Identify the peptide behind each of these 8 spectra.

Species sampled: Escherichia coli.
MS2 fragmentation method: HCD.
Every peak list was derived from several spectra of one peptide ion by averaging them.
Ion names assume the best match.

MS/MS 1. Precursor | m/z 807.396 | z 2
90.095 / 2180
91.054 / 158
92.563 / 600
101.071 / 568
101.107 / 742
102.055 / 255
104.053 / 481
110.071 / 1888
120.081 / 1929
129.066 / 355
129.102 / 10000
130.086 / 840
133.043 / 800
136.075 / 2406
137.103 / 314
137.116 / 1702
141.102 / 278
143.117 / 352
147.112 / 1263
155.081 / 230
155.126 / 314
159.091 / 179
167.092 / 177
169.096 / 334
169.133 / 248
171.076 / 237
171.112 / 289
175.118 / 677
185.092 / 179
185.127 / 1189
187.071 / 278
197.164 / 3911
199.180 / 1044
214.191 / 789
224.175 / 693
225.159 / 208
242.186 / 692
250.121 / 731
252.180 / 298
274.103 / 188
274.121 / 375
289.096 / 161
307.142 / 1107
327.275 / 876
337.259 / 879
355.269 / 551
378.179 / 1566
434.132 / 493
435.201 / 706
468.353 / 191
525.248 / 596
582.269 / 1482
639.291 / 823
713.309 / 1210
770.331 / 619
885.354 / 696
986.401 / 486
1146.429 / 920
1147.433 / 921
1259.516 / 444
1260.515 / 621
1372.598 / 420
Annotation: {"y1 +K": 147.112, "y2 +C[+57.0215]": 307.142, "y3 +A": 378.179, "y4 +G": 435.201, "y5 +F": 582.269, "y6 +G": 639.291, "y7 +M": 770.331, "y8 +D": 885.354, "y11 +CTG": 1146.429, "y12 +L": 1259.516, "y13 +I": 1372.598, "b2 +KI": 242.186, "b3 +I": 355.269, "b4 +L": 468.353, "y1-H2O": 129.102, "y1-NH3": 130.086, "b2-H2O": 224.175, "b2-NH3": 225.159, "b3-H2O": 337.259, "a1": 101.107, "a2": 214.191, "a3": 327.275, "internal-TGD": 274.103, "internal-GAC[+57.0215]": 289.096, "immonium M": 104.053, "immonium F": 120.081, "immonium C(cam)": 133.043, "y11 iso1": 1147.433, "y12 iso1": 1260.515}
First choice: KIILCTGDMGFGAC[+57.0215]K (0.99)
Mods: carbamidomethylation on C14
Chemical formula: C69H116N18O20S3
Theoretical neutral mass: 1612.7775 Da
Matched intensity: 56%
Protein's organism: Escherichia coli
Residues the ladder does not order: K1-I2, C5-G7

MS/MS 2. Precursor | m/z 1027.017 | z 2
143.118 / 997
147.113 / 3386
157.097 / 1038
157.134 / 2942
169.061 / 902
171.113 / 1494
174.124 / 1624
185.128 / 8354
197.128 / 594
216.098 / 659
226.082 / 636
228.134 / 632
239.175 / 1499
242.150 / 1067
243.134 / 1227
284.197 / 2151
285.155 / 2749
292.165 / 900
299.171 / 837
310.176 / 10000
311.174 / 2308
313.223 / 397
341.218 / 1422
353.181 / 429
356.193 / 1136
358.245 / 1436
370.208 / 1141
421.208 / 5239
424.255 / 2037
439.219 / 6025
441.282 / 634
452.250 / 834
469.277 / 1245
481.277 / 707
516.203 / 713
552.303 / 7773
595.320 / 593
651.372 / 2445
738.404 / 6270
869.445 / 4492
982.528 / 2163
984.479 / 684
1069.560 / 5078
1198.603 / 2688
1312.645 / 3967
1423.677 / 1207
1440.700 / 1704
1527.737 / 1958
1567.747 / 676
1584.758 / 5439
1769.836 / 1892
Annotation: {"y1 +K": 147.113, "y2 +Y": 310.176, "y3 +E": 439.219, "y4 +I": 552.303, "y5 +V": 651.372, "y6 +S": 738.404, "y7 +M": 869.445, "y8 +L": 982.528, "y9 +S": 1069.560, "y10 +E": 1198.603, "y11 +N": 1312.645, "y12 +Q": 1440.700, "y13 +S": 1527.737, "y14 +G": 1584.758, "y16 +GQ": 1769.836, "b2 +LA": 185.128, "b3 +V": 284.197, "b4 +G": 341.218, "b5 +Q": 469.277, "b10": 984.479, "y2-H2O": 292.165, "y3-H2O": 421.208, "y12-NH3": 1423.677, "b5-NH3": 452.250, "b7-H2O": 595.320, "a2": 157.134, "a4": 313.223, "a5": 441.282, "internal-AV-CO": 143.118, "internal-VG": 157.097, "internal-AV": 171.113, "internal-SQ": 216.098, "internal-AVG": 228.134, "internal-IE": 243.134, "internal-VGQ": 285.155, "internal-AVGQ": 356.193, "y2 iso1": 311.174}
First choice: LAVGQGSQNESLMSVIEYK (0.99)
Mods: none
Chemical formula: C88H145N23O31S
Theoretical neutral mass: 2052.0198 Da
Matched intensity: 88%
Protein's organism: Escherichia coli
Residues the ladder does not order: L1-A2

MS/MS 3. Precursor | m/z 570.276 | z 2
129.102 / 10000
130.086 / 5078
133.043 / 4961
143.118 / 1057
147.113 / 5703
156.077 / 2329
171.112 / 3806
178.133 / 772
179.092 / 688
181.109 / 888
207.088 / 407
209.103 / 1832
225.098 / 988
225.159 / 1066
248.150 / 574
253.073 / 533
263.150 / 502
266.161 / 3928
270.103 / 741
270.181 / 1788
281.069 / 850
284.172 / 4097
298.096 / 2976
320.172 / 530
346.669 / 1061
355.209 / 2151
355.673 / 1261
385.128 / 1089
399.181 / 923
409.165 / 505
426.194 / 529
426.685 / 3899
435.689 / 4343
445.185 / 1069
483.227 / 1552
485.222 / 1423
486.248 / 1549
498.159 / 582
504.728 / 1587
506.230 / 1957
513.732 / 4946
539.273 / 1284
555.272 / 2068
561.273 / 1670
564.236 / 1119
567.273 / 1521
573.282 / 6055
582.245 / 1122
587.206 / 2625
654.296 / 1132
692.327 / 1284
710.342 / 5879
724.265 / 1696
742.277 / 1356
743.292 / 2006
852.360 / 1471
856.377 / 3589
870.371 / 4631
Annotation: {"y1 +K": 147.113, "y2 +H": 284.172, "y3 +A": 355.209, "y4 +M": 486.248, "y5 +S": 573.282, "y6 +H": 710.342, "y6^2": 355.673, "y7 +C[+57.0215]": 870.371, "y7^2": 435.689, "y8^2 +V": 485.222, "y9^2 +G": 513.732, "b2 +LG": 171.112, "b3 +V": 270.181, "b5 +C[+57.0215]H": 567.273, "b6 +S": 654.296, "b8 +MA": 856.377, "y1-H2O": 129.102, "y1-NH3": 130.086, "y2-H2O": 266.161, "y5-H2O": 555.272, "y6-H2O": 692.327, "y6-H2O^2": 346.669, "y7-H2O": 852.360, "y7-H2O^2": 426.685, "y9-H2O^2": 504.728, "a2": 143.118, "a5": 539.273, "parent-H2O^2": 561.273, "internal-AH-CO": 181.109, "internal-HS-H2O": 207.088, "internal-AH": 209.103, "internal-HS": 225.098, "internal-C[+57.0215]H-CO": 270.103, "internal-C[+57.0215]H": 298.096, "internal-C[+57.0215]HS": 385.128, "immonium C(cam)": 133.043}
First choice: LGVC[+57.0215]HSMAHK (0.99)
Mods: carbamidomethylation on C4
Chemical formula: C47H78N16O13S2
Theoretical neutral mass: 1138.5376 Da
Matched intensity: 80%
Protein's organism: Escherichia coli
Residues the ladder does not order: none

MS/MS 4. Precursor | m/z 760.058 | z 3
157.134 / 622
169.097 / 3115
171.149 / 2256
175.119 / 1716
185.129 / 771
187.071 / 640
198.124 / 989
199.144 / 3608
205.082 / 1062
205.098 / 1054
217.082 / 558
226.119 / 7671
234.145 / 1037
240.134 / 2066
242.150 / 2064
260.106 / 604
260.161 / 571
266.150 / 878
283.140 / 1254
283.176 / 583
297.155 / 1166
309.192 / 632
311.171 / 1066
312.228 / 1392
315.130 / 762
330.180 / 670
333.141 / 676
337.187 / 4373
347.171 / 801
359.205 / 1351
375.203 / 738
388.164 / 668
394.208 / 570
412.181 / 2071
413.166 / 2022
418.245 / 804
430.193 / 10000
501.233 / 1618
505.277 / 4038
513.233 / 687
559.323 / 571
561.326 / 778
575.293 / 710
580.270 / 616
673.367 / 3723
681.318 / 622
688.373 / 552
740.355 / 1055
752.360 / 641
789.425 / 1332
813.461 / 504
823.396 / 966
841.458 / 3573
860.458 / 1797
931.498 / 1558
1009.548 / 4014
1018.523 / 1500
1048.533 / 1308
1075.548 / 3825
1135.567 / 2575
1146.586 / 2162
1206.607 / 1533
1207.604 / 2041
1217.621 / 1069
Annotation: {"y1 +R": 175.119, "y5": 575.293, "y6 +L": 688.373, "y7 +T": 789.425, "y8 +A": 860.458, "y9 +A": 931.498, "y10 +S": 1018.523, "y11 +G": 1075.548, "y12 +A": 1146.586, "y13 +A": 1217.621, "internal-VAA": 242.150, "internal-FGVA": 375.203}
First choice: LEEMVRFGVAAGSAATLNQGTR (0.90)
Mods: none
Chemical formula: C96H160N30O32S
Theoretical neutral mass: 2277.1536 Da
Matched intensity: 18%
Protein's organism: Escherichia coli
Residues the ladder does not order: L1-V9, N18-T21

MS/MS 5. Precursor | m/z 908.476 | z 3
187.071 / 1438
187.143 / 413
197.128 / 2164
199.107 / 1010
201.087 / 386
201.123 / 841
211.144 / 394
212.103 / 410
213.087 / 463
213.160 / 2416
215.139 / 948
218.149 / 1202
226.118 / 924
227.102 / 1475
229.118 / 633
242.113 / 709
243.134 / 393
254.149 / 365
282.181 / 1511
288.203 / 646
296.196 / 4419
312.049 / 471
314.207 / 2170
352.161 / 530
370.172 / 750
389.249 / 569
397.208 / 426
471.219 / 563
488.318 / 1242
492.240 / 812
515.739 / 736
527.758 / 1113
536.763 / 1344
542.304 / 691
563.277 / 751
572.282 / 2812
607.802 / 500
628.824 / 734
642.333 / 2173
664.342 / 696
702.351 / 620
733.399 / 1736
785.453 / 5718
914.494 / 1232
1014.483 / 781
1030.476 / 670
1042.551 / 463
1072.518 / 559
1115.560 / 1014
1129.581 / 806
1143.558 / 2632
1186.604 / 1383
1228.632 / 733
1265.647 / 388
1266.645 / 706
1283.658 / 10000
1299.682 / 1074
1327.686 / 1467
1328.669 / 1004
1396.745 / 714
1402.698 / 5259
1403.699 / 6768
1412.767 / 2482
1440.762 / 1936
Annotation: {"y2 +LR": 288.203, "y3 +T": 389.249, "y4 +V": 488.318, "y7 +PAE": 785.453, "y8 +E": 914.494, "y9 +Q": 1042.551, "y10 +S": 1129.581, "y11 +G": 1186.604, "y12 +P": 1283.658, "y12^2": 642.333, "y13 +L": 1396.745, "b5": 542.304, "b10": 1072.518, "b10^2": 536.763, "b11 +A": 1143.558, "b11^2": 572.282, "b12^2 +L": 628.824, "b13 +A": 1327.686, "b13^2": 664.342, "b14 +L": 1440.762, "y12-H2O": 1265.647, "b9-H2O^2": 492.240, "b10-H2O^2": 527.758, "b11-H2O^2": 563.277, "a11": 1115.560, "a13": 1299.682, "a14": 1412.767, "internal-TL-CO": 187.143, "internal-TL-H2O": 197.128, "internal-EP-CO": 199.107, "internal-AE": 201.087, "internal-VT": 201.123, "internal-LP": 211.144, "internal-TL": 215.139, "internal-EP": 227.102, "internal-EV": 229.118, "internal-PGS": 242.113, "internal-ALP": 282.181, "internal-VTL-H2O": 296.196, "internal-VTL": 314.207, "internal-PGSQ": 370.172, "internal-PAEV": 397.208, "b13 iso1": 1328.669}
First choice: LGNTRPC[+57.0215]TTAALALPGSQEPAEVTLR (0.99)
Mods: carbamidomethylation on C7
Chemical formula: C115H195N35O39S
Theoretical neutral mass: 2722.4072 Da
Matched intensity: 70%
Residues the ladder does not order: L1-R5, P6-A10, P20-E22, L25-R26

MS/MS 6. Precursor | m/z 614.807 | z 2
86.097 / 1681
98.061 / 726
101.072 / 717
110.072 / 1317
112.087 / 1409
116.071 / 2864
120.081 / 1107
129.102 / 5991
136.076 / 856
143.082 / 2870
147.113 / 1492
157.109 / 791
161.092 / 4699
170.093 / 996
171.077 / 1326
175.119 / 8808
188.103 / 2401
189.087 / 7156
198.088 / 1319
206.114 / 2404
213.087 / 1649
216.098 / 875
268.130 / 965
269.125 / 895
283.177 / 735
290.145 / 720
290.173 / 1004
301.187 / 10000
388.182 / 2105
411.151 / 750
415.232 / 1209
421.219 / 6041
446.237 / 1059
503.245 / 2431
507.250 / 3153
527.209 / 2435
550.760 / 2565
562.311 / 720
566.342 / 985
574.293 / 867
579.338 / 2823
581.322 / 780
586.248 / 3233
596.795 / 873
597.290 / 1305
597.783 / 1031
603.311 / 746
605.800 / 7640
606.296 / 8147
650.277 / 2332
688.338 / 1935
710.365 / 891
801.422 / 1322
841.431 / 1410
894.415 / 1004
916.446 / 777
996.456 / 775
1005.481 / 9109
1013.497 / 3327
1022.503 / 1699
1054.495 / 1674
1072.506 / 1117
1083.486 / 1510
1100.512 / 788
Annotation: {"y1 +R": 175.119, "y4 +TFR": 579.338, "y6 +FD": 841.431, "y6^2": 421.219, "y9 +SGD": 1100.512, "y9^2": 550.760, "b4": 388.182, "b5^2 +F": 268.130, "b6 +D": 650.277, "b9 +TFR": 1054.495, "y1-H2O": 157.109, "y4-NH3": 562.311, "y8-NH3": 996.456, "y9-NH3": 1083.486, "parent-H2O^2": 605.800, "parent-NH3^2": 606.296, "immonium R-NH3": 112.087, "immonium F": 120.081}
First choice: KSGDFDTFRR (0.99)
Mods: none
Chemical formula: C53H81N17O17
Theoretical neutral mass: 1227.5996 Da
Matched intensity: 35%
Protein's organism: Escherichia coli
Residues the ladder does not order: S2-D4, T7-R9

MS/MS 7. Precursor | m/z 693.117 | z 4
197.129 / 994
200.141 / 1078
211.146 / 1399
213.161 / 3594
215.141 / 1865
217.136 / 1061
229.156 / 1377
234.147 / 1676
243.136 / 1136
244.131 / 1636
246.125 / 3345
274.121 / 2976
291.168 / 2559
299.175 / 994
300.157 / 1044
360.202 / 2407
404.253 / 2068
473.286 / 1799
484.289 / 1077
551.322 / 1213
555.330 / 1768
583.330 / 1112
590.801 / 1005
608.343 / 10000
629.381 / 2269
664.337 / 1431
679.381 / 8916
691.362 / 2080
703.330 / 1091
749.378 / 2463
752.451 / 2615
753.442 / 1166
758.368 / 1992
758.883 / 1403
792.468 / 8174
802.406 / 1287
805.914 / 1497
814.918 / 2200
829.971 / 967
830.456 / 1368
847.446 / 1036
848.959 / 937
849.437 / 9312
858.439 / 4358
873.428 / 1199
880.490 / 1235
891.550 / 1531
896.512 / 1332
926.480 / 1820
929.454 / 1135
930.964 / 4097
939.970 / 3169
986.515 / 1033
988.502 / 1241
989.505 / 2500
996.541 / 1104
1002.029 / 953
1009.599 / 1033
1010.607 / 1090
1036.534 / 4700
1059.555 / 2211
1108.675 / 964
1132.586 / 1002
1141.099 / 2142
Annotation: {"y2 +SK": 234.147, "y3 +G": 291.168, "y4 +I": 404.253, "y5 +F": 551.322, "y6 +G": 608.343, "y7 +A": 679.381, "y8 +L": 792.468, "b7": 703.330, "b8 +V": 802.406, "b9 +A": 873.428, "b10 +I": 986.515, "b12^2 +GH": 590.801, "b13^2 +F": 664.337, "b15^2 +ST": 758.368, "b16^2 +L": 814.918, "b17^2 +S": 858.439, "b18^2 +Y": 939.970, "b19^2 +V": 989.505, "b2-NH3": 211.146, "b15-H2O^2": 749.378, "b16-H2O^2": 805.914, "b17-H2O^2": 849.437, "b18-H2O^2": 930.964, "internal-TL-H2O": 197.129, "internal-VL": 213.161, "internal-TL": 215.141}
First choice: KVTGSDDVAIGHFSTLSYVLAGFIGSK (0.99)
Mods: none
Chemical formula: C126H197N31O39
Theoretical neutral mass: 2768.4385 Da
Matched intensity: 57%
Residues the ladder does not order: K1-D7, G11-H12, S14-T15, S26-K27

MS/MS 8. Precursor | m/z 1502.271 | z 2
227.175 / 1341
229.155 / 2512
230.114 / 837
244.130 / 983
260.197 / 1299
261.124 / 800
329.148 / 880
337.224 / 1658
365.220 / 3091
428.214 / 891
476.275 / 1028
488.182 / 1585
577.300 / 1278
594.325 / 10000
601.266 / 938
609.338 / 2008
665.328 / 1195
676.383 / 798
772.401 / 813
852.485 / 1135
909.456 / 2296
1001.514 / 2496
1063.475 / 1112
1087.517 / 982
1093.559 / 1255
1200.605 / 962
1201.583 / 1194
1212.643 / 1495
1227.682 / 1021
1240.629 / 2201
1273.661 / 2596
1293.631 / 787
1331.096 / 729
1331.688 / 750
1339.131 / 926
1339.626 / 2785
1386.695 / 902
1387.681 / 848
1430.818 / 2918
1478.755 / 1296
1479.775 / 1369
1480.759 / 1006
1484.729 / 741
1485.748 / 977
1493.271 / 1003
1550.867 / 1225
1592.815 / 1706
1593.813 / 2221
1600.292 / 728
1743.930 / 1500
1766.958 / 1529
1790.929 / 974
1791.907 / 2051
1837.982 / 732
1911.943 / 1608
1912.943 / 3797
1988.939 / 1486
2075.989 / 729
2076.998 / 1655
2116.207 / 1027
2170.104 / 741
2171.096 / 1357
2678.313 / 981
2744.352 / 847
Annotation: {"y2 +LK": 260.197, "y4 +TD": 476.275, "y6 +TV": 676.383, "y10": 1212.643, "b12": 1331.688, "b13 +F": 1478.755, "b14 +N[+0.9840]": 1593.813, "b16 +PT": 1791.907, "b24": 2744.352, "b11-H2O": 1200.605, "b11-NH3": 1201.583, "parent-H2O^2": 1493.271, "b13 iso1": 1479.775, "b13 iso2": 1480.759}
First choice: LEFTRENGGLTLFN[+0.9840]PTPYYLTVTDLK (0.85); alternatively LEFTREN[+0.9840]GGLTLFNPTPYYLTVTDLK (0.05)
Mods: deamidation on N14
Chemical formula: C139H211N31O43
Theoretical neutral mass: 3002.5277 Da
Matched intensity: 18%
Residues the ladder does not order: L1-L12, P15-T16, P17-L20, T21-V22, T23-D24, L25-K26